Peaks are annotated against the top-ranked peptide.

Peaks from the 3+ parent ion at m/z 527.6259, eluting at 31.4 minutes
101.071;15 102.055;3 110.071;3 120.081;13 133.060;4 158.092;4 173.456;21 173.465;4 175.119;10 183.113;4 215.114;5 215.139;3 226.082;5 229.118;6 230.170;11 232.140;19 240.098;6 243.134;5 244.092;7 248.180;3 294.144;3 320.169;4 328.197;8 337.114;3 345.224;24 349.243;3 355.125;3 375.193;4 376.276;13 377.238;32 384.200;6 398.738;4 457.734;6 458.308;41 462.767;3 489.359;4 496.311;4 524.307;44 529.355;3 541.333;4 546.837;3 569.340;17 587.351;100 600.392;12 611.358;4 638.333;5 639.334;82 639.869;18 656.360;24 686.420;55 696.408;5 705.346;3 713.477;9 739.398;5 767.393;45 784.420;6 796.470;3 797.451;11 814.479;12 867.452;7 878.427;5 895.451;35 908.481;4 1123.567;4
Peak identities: 101.07 is Q immonium; 102.06 is E immonium; 120.08 is F immonium; 158.09 is y1-NH3; 175.12 is y1; 215.11 is y2-NH3; 215.14 is internal EI-CO; 229.12 is internal VE; 230.17 is cleaved tag; 232.14 is y2; 243.13 is internal EI; 244.09 is internal N[Deamidated]Q; 328.20 is y3-NH3; 345.22 is y3; 349.24 is a1; 377.24 is b1; 398.74 is y7-H2O++; 458.31 is y4; 462.77 is y8-H2O++; 496.31 is a2; 524.31 is b2; 569.34 is y5-H2O; 587.35 is y5; 639.33 is b3; 686.42 is y6; 739.40 is a4; 767.39 is b4; 796.47 is y7-H2O; 797.45 is y7-NH3; 814.48 is y7; 867.45 is a5; 878.43 is b5-NH3; 895.45 is b5; 1123.57 is b7
Peptide call: [TMT6plex]-FFN[Deamidated]QQVEILGR (prob. 99%)
Modifications: a TMT 6/10/11-plex tag on the N-terminus and deamidation on N3
Chemical formula: C70[13C]4H114N17[15N]O20
Mass error: -0.2 ppm
Share of listed intensity explained: 77%
Cleavages seen: 10 of 10
From protein: Zona pellucida-binding protein 1 (ZPBP, Q9BS86)
Measured neutral mass: 1579.856 Da

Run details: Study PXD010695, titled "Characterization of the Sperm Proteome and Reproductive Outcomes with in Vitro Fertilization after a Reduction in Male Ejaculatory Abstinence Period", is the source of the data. Derived from Homo sapiens. Experimental condition: material: sperm from semen; clinical group: normal. Digestion protease: trypsin. Acquisition: HCD on Orbitrap Fusion.